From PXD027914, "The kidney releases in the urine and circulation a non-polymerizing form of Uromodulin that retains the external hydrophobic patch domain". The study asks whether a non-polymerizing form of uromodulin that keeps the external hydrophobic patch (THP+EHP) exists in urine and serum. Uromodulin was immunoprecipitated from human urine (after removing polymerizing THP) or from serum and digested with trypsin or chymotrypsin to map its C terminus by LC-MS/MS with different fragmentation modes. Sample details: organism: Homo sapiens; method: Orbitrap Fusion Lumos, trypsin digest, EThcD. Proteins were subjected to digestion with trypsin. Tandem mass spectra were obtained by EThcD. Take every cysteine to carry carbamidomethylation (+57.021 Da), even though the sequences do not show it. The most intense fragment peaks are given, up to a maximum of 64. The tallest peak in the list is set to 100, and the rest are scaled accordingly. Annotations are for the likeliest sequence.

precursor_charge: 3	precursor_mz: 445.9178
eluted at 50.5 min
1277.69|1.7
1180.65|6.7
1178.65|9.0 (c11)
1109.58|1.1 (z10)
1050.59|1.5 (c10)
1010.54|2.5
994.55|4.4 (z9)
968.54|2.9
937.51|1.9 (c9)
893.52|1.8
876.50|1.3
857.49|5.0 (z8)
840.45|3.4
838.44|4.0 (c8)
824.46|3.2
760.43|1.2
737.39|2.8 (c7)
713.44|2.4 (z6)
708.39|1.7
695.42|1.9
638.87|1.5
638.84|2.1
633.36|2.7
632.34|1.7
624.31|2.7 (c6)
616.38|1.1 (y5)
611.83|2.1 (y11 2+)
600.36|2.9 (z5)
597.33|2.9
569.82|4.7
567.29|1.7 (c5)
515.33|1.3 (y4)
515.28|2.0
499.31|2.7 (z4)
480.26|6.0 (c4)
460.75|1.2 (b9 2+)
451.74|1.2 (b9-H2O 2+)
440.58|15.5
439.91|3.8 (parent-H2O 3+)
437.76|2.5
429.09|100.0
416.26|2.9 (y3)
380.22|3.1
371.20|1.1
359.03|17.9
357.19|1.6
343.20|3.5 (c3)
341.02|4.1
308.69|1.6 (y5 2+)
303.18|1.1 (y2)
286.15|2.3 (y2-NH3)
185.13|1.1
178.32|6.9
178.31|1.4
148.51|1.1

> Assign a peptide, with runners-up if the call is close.
* LPDHSGLTVLQR: 99%

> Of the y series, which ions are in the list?
y2, y3, y4, y5 and y11.